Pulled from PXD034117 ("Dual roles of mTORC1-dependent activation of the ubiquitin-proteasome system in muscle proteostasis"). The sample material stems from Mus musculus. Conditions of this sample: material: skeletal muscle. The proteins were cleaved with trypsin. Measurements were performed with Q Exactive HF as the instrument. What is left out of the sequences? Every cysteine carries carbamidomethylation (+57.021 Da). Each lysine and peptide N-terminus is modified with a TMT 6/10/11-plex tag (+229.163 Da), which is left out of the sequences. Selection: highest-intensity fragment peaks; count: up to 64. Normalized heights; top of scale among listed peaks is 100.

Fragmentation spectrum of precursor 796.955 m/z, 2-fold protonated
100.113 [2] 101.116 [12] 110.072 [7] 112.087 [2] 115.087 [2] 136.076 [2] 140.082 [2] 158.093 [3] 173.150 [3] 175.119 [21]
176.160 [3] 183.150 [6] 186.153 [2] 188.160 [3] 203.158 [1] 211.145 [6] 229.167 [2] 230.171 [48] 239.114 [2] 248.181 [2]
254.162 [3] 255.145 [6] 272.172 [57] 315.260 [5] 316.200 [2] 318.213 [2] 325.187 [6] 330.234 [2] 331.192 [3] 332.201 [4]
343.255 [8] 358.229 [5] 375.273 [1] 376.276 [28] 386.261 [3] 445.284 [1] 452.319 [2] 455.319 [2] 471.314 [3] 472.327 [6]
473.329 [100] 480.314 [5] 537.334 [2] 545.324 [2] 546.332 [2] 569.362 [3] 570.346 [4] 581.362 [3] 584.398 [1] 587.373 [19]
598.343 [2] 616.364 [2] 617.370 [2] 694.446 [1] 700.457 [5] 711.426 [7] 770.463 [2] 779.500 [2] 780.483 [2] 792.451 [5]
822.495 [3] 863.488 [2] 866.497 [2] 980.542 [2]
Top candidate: LHTLGDNLLDPR
Match confidence: 99%
Lower-ranked matches: none
PTMs: only the fixed ones
Elemental formula: C67[13C]4H118N19[15N]O21
Calculated mass: 1591.8885 Da
Matched intensity: 38%
Bonds covered: 8 of 11
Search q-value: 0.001
From protein: Laminin subunit beta-2 (Lamb2, Q61292)
Residues: 255-266
Organism: Mus musculus
Observed mass: 1591.895 Da
Identified fragments: 110.072 -> H immonium; 112.087 -> R-NH3 immonium; 158.093 -> y1-NH3; 175.119 -> y1; 230.171 -> whole tag; 254.162 -> y2-H2O; 255.145 -> y2-NH3; 272.172 -> y2; 315.260 -> a1; 343.255 -> b1; 452.319 -> a2; 480.314 -> b2; 581.362 -> b3; 694.446 -> b4; 866.497 -> b6; 980.542 -> b7